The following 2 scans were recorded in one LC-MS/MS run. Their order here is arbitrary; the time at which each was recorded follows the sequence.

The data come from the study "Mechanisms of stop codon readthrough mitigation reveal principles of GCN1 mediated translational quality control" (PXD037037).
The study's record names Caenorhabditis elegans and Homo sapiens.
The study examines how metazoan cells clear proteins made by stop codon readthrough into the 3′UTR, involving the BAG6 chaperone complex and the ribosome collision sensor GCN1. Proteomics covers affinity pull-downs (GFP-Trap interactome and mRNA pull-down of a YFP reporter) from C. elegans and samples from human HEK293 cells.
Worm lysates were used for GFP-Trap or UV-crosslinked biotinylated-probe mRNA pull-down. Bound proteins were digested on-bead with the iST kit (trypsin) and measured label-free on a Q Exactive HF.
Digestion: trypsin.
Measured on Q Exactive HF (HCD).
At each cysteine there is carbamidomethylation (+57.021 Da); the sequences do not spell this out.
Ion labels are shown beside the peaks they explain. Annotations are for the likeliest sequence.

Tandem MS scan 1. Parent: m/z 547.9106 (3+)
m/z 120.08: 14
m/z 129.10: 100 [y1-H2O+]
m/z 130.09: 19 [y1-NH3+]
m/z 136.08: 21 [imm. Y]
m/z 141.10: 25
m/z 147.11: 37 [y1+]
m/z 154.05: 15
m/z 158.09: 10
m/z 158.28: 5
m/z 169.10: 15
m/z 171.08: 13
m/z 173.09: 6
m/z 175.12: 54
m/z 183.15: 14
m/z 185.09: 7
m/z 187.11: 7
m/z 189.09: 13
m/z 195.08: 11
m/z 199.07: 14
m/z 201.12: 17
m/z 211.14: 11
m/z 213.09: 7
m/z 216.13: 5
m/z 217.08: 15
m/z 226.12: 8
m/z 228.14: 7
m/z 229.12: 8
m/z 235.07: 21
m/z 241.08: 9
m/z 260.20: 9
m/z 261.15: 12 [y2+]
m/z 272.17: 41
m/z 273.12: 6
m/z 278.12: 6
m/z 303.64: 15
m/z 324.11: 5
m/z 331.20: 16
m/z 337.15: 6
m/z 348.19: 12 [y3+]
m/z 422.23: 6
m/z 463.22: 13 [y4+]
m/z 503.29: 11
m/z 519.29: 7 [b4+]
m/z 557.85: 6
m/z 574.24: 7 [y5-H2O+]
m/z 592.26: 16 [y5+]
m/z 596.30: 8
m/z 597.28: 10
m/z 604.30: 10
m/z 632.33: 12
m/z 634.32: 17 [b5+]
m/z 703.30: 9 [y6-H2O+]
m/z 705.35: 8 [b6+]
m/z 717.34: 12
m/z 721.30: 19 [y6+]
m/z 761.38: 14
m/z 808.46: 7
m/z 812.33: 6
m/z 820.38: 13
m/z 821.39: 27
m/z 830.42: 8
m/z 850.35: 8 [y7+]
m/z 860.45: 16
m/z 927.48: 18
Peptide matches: {"KYNLDASEEEDSNK": "99%"}
RT: 22.6 min

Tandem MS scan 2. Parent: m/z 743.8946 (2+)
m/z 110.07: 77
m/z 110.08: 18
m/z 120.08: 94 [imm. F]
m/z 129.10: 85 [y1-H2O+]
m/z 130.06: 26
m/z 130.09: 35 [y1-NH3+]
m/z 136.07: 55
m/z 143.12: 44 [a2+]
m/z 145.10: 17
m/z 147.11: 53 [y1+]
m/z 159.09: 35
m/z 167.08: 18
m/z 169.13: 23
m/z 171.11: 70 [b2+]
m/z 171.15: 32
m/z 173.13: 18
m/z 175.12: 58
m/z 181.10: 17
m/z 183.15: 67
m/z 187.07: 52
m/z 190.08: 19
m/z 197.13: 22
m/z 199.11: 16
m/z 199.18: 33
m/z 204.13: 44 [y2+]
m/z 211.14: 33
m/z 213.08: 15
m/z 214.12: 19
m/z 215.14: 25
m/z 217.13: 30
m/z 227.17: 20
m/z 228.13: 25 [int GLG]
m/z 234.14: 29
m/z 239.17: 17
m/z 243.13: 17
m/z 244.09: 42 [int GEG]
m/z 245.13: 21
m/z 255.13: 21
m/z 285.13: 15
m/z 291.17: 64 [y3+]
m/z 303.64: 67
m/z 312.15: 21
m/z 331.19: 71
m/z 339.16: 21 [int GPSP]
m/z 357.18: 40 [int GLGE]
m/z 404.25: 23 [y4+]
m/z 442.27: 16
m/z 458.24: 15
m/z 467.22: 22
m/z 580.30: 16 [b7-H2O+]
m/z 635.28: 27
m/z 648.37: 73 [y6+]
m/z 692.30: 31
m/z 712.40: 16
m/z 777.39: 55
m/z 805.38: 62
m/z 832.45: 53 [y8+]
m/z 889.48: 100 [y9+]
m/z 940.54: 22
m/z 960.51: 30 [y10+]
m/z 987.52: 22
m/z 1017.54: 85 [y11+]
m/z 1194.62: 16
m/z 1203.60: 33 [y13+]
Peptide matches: {"IGLGEGAGPSPFLSGK": "99%"}
RT: 80.1 min